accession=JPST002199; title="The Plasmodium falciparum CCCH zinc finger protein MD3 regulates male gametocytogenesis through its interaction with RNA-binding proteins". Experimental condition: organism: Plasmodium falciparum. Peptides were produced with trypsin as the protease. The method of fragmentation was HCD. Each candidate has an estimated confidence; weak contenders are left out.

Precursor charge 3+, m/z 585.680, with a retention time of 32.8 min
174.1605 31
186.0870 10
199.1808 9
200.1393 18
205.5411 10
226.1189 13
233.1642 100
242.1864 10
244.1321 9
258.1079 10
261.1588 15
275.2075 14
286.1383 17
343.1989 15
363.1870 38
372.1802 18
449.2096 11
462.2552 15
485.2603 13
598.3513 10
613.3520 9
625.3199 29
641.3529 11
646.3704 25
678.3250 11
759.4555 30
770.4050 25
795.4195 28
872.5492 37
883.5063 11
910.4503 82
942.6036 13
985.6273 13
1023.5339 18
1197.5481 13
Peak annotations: 275.21 [y2 +KK]; 646.37 [y5 +EEI]; 759.46 [y6 +I]; 872.55 [y7 +I]; 985.63 [y8 +I]; 244.13 [b2 +DK]; 343.20 [b3 +V]; 641.35 [b6 +IGQ]; 770.41 [b7 +E]; 613.35 [y10-NH3²⁺]; 226.12 [b2-H2O]; 485.26 [internal IIEE]
Likeliest peptide: DKVIGQEIIIEEIKK (prob. 99%)
Molecular formula: C79H139N19O25; Monoisotopic mass: 1754.0190 Da; Intensity explained: 29%